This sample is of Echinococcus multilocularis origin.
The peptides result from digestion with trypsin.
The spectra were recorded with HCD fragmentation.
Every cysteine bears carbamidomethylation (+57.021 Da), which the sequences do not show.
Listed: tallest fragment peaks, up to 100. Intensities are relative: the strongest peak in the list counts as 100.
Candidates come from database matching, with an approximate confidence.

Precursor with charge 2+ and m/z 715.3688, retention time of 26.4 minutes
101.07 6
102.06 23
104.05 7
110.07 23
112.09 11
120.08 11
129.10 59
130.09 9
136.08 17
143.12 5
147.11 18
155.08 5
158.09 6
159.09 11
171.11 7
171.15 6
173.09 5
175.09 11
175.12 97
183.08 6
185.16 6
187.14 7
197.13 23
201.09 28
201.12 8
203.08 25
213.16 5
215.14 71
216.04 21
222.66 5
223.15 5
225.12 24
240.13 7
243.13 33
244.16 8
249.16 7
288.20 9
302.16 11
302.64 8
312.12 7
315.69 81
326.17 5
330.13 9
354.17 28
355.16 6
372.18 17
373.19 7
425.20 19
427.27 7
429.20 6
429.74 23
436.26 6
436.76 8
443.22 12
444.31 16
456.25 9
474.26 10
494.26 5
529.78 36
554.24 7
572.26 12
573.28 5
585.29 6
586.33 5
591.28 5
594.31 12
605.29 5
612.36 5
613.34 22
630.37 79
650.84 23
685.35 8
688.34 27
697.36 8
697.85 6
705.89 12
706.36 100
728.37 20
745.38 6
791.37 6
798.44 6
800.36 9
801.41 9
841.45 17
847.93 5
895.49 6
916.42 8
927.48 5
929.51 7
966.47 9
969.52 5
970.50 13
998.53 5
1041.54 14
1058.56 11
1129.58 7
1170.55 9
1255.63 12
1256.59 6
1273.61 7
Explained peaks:
mz,ion
175.12,y(1)
444.31,y(3)
630.37,y(5)
745.38,y(6)
429.74,y(7) 2+
494.26,y(8) 2+
1058.56,y(9)
529.78,y(9) 2+
594.31,y(10) 2+
650.84,y(11) 2+
243.13,b(2)
372.18,b(3)
443.22,b(4)
572.26,b(5)
685.35,b(6)
800.36,b(7)
1255.63,b(11)
158.09,y(1)-NH3
427.27,y(3)-NH3
612.36,y(5)-H2O
613.34,y(5)-NH3
728.37,y(6)-NH3
841.45,y(7)-NH3
969.52,y(8)-H2O
970.50,y(8)-NH3
1041.54,y(9)-NH3
1170.55,y(10)-NH3
585.29,y(10)-H2O 2+
225.12,b(2)-H2O
354.17,b(3)-H2O
425.20,b(4)-H2O
554.24,b(5)-H2O
102.06,a(1)
215.14,a(2)
706.36,precursor-H2O 2+
173.09,int(EA-CO)
183.08,int(EA-H2O)
201.09,int(EA)
312.12,int(EAE-H2O)
330.13,int(EAE)
429.20,int(AELD)
456.25,int(GEIR)
112.09,immonium R-NH3
Sequences that fit:
* ELEAELDGEIRR (confidence 0.99)
PTMs: none
Calculated monoisotopic mass: 1428.7209 Da
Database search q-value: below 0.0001
Source protein: Paramyosin (EmuJ_000763300, A0A068YCY6)
Measured neutral mass: 1428.723 Da
Residues whose order the peaks leave open: G8-E9, I10-R11